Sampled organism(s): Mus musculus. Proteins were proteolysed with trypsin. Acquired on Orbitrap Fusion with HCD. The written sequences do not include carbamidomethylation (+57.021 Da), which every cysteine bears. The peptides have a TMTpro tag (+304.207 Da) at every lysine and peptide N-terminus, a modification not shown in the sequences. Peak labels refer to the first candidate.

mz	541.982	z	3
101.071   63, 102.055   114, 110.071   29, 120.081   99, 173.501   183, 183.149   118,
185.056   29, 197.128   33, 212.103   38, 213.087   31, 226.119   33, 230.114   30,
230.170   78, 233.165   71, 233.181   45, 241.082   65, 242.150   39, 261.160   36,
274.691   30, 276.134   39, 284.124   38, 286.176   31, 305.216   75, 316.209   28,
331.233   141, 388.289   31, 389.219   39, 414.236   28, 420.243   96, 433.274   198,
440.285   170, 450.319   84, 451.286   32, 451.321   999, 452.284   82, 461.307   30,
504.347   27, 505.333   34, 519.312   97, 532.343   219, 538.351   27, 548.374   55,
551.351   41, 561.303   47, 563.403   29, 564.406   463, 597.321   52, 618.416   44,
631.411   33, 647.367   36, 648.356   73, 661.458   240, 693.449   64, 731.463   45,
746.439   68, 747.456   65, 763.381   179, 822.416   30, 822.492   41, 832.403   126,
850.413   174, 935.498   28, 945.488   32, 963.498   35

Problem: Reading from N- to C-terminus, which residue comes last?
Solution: K, that is, lysine.

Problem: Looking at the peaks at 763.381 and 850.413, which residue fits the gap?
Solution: The distance between the peaks is 87.032, which fits the residue mass of serine (S), 87.032.

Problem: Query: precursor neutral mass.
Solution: The value is 1622.924 Da, the product of (m/z − 1.00728) and 3.

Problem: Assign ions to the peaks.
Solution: 102.055 (E immonium), 305.216 (whole tag), 331.233 (y3 2+), 420.243 (b1), 451.321 (y1), 519.312 (b2), 564.406 (y2), 648.356 (b3), 661.458 (y3), 763.381 (b4), 822.416 (a5), 832.403 (b5-H2O), 850.413 (b5), 935.498 (a6), 945.488 (b6-H2O), 963.498 (b6)

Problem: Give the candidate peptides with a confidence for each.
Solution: DVEDSLPIK (90%)